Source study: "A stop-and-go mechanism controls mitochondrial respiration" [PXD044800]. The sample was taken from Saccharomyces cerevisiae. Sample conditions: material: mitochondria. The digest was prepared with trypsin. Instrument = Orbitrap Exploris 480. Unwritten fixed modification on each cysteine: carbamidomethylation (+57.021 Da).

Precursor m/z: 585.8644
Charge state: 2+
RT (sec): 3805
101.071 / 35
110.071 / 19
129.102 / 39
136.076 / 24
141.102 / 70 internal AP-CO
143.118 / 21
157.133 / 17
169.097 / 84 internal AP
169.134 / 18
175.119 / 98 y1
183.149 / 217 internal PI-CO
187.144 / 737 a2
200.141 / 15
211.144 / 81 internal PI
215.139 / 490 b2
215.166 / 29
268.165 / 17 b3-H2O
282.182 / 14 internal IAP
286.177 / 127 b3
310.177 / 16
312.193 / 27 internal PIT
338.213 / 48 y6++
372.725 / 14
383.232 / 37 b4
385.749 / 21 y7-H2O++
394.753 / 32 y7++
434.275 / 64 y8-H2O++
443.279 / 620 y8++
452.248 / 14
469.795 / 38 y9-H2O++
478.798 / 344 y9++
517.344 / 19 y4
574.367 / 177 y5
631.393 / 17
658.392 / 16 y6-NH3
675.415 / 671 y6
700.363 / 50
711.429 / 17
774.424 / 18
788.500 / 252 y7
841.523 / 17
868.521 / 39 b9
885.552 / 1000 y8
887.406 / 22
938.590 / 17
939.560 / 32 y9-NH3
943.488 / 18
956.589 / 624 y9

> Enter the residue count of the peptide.
The peptide is 11 residues long.

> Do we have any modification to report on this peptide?
No, there is none to report.

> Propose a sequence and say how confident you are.
TIAPITGTIKR - 0.99

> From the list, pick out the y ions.
y1, y4, y5, y6, y7, y8 and y9.